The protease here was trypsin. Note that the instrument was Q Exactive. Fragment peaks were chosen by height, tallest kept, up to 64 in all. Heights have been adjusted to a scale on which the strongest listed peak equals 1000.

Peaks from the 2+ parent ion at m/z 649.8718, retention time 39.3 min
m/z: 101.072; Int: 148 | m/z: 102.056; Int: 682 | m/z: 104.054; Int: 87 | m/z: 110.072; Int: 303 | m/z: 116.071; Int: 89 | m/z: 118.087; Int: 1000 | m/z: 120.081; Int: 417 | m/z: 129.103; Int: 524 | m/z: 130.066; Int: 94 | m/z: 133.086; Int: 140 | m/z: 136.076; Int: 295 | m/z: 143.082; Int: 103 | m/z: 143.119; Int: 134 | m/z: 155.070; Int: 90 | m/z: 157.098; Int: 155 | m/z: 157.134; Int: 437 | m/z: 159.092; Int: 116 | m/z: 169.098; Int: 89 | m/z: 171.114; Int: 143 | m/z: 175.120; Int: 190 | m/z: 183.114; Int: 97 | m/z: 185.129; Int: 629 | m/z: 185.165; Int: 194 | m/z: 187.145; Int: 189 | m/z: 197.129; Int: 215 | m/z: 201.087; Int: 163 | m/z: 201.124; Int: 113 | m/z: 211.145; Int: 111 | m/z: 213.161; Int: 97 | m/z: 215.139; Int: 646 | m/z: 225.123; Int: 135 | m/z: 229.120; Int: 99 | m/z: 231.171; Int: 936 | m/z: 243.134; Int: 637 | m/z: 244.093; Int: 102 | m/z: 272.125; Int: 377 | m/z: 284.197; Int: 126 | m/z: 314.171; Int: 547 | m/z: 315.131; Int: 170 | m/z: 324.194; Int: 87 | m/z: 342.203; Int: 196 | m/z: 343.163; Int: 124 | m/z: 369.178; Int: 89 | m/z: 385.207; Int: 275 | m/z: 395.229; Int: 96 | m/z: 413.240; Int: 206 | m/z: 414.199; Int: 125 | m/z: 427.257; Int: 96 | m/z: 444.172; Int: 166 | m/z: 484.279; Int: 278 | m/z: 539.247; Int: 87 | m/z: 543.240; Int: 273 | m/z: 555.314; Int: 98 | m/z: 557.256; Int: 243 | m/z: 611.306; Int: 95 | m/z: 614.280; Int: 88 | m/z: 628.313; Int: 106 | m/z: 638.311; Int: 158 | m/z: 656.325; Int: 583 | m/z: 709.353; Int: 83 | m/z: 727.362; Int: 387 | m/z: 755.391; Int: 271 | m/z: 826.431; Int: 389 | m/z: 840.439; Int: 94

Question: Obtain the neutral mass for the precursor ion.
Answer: Take the m/z, subtract 1.00728, multiply what remains by 2, and you get 1297.729 Da.

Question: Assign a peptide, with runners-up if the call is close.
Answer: VGDAAELVAIELV (90%)

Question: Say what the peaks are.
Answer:
118.087 → y1
231.171 → y2
157.098 → b2
272.125 → b3
343.163 → b4
414.199 → b5
543.240 → b6
656.325 → b7
755.391 → b8
826.431 → b9
213.161 → y2-H2O
342.203 → y3-H2O
638.311 → b7-H2O
129.103 → a2
244.093 → int. GDA
284.197 → int. LVA
314.171 → int. AEL
315.131 → int. GDAA
385.207 → int. AAEL
413.240 → int. AELV
427.257 → int. AIEL
102.056 → imm E